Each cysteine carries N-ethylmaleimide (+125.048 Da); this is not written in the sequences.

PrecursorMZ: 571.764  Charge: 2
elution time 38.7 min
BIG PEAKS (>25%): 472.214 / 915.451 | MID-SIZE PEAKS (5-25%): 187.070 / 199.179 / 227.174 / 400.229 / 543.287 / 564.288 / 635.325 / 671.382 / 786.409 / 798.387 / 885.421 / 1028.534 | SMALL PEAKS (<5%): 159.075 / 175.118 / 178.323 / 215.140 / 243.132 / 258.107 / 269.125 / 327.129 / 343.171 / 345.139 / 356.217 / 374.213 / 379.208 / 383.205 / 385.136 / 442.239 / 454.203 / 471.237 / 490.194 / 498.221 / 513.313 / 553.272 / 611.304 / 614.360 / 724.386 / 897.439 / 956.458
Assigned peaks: y1 +R at 175.118, y3 +FG at 379.208, y5 +GQ at 564.288, y6 +A at 635.325, y7 +Y at 798.387, y8 +S at 885.421, y9 +A at 956.458, b2 +DA at 187.070, b3 +A at 258.107, b4 +S at 345.139, b4-H2O at 327.129, b5-H2O at 490.194, a2 at 159.075
First choice: DAASYAGQFGR, 99%
Chemical formula: C49H71N15O17
Calculated mass: 1141.5152 Da
Bond coverage: 7 of 10
Neutral mass: 1141.513 Da
Order taken from the database: D1-A2, G7-Q8, F9-G10
Further peaks fit a co-eluting peptide: ILEDGTIPQR, charge 2, m/z 571.31; its peaks: b2 at 227.174, b3 at 356.217, y3 at 400.229, y4 at 513.313, y5 at 614.360, y6 at 671.382, y7 at 786.409, y8 at 915.451, y9 at 1028.534

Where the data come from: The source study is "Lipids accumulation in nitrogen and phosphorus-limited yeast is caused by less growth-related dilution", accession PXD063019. The study covers Yarrowia lipolytica and Rhodotorula toruloides. Recorded for this sample: strain: IFO0880; material: cells; method: label-free data-dependent acquisition, Orbitrap Fusion Lumos. Protein digestion was performed with trypsin. Acquired with HCD fragmentation.